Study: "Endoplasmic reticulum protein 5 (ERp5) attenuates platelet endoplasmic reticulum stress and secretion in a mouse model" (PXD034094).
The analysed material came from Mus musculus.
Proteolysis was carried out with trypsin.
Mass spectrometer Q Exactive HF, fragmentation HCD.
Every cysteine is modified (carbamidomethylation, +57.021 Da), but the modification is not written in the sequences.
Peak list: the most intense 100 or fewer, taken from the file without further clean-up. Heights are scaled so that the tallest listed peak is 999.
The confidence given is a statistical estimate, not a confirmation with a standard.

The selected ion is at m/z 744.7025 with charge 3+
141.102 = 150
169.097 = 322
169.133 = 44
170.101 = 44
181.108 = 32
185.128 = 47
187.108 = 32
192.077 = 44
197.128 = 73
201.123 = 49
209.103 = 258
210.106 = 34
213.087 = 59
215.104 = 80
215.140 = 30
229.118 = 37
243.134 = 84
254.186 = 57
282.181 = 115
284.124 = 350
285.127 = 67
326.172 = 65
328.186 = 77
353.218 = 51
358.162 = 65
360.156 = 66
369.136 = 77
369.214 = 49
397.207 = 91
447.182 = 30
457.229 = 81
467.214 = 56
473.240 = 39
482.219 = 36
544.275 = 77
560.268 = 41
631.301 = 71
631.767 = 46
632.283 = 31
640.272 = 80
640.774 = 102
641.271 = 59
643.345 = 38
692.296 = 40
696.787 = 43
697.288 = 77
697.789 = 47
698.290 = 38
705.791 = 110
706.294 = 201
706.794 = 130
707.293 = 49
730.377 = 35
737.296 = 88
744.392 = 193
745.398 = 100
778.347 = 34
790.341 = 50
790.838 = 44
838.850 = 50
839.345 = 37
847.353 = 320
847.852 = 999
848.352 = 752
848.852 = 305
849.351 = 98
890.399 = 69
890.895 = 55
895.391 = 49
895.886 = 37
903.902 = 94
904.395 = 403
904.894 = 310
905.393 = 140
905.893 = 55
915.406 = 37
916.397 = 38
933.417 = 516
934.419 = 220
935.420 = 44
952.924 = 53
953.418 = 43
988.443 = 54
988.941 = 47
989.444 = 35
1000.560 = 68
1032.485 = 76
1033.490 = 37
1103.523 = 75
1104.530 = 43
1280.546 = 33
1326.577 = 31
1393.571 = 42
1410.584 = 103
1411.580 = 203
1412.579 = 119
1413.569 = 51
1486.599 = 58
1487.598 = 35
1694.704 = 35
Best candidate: VDLEISPDFLAVPVGGHENSH (confidence 99%)
Elemental formula: C99H150N26O33
Theoretical neutral mass: 2231.0859 Da
Error: -0.1 ppm
Protein's organism: Mus musculus
Order not shown by the fragments: V1-D2, I5-L10, P13-V14, G15-H21
Fragment annotation:
ion	m/z
y7	737.296
y9	933.417
y9(2+)	467.214
y10	1032.485
y11	1103.523
b2	215.104
b3	328.186
b4	457.229
y9-H2O	915.406
y9-NH3	916.397
a2	187.108
y9 iso1	934.419
y9 iso2	935.420
y10 iso1	1033.490
y11 iso1	1104.530